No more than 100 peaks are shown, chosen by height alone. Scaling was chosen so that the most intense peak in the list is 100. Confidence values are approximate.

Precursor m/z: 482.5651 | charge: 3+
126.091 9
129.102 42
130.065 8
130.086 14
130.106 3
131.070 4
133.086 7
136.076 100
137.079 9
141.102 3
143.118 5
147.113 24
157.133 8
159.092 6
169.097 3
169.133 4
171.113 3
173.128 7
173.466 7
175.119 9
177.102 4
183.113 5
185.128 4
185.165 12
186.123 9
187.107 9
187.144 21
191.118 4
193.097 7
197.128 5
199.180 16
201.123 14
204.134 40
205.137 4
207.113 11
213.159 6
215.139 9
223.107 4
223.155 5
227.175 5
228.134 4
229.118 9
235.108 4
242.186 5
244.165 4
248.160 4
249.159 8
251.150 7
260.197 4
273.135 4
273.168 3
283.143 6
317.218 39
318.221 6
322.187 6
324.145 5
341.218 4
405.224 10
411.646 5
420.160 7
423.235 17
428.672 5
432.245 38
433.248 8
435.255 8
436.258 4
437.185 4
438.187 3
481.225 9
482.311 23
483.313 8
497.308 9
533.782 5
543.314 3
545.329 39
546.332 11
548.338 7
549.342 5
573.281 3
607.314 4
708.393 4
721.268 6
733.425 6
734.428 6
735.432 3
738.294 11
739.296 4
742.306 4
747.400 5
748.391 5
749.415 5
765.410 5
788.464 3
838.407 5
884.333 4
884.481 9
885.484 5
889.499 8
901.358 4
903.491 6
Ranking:
  NWHENGYLDLGK 0.99
Molecular formula: C65H92N18O20
Precursor error: -0.0 ppm
Intensity explained: 53%
Bonds covered: 8 of 11
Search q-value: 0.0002
Labelled peaks: 147.113 (y1+); 204.134 (y2+); 317.218 (y3+); 432.245 (y4+); 545.329 (y5+); 273.168 (y5++); 708.393 (y6+); 765.410 (y7+); 573.281 (y10++); 738.294 (b6+); 901.358 (b7+); 129.102 (y1-H2O+); 130.086 (y1-NH3+); 186.123 (y2-H2O+); 187.107 (y2-NH3+); 747.400 (y7-H2O+); 748.391 (y7-NH3+); 721.268 (b6-NH3+); 884.333 (b7-NH3+); 273.135 (a2+); 143.118 (LG-CO internal); 171.113 (LG internal); 201.123 (LD-CO internal); 229.118 (LD internal); 324.145 (WH internal); 136.076 (imm. Y); 159.092 (imm. W); 130.106 (y1-H2O+ M+1); 137.079 (imm. Y M+1); 205.137 (y2+ M+1); 318.221 (y3+ M+1); 433.248 (y4+ M+1); 546.332 (y5+ M+1); 739.296 (b6+ M+1)

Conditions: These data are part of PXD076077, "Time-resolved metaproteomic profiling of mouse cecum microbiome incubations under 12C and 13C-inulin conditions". Proteins were digested with trypsin. Instrument: Orbitrap Fusion (fragmentation by HCD).